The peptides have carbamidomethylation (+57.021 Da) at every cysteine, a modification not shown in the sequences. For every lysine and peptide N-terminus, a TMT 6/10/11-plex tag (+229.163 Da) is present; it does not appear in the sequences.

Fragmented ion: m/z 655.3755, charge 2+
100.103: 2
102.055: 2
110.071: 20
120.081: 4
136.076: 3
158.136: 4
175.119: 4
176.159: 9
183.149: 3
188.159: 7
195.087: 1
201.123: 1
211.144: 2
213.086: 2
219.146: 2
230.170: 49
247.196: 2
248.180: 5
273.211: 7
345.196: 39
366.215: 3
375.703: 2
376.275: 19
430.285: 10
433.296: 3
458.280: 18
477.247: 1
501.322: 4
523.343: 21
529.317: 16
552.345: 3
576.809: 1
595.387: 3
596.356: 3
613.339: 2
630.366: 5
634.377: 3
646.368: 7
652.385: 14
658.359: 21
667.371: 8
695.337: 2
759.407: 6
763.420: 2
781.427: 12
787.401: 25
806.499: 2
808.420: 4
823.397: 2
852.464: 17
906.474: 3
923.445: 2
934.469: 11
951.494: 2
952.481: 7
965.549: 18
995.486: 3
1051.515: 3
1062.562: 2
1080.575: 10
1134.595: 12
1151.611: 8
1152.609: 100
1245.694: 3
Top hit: DLAEEFK 99%
PTMs: only the fixed ones | Calculated monoisotopic mass: 1308.7331 Da | Backbone bonds with an ion: 6 of 6 | Taxon: Nematostella vectensis | Neutral mass: 1308.736 Da
Fragment annotation: cleaved tag 230.170, b1 345.196, b5 787.401, b4 658.359, y2 523.343, y1 376.275, y6 965.549, b2 458.280, y5 852.464, b3 529.317, y3 652.385, y4 781.427, b6 934.469, a2 430.285, prec-H2O²⁺ 646.368, a5 759.407, a4 630.366, imm(F) 120.081, a3 501.322, a6 906.474, y3-H2O 634.377, y4-H2O 763.420, imm(E) 102.055

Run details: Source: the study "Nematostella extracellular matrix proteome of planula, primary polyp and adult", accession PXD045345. Taxon: Nematostella vectensis. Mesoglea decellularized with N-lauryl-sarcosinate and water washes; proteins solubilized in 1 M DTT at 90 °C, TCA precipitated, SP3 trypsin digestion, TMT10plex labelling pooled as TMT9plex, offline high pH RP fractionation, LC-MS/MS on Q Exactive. The sample: material: decellularized mesoglea (extracellular matrix). Cleaved with trypsin. Mass spectrometer: Q Exactive.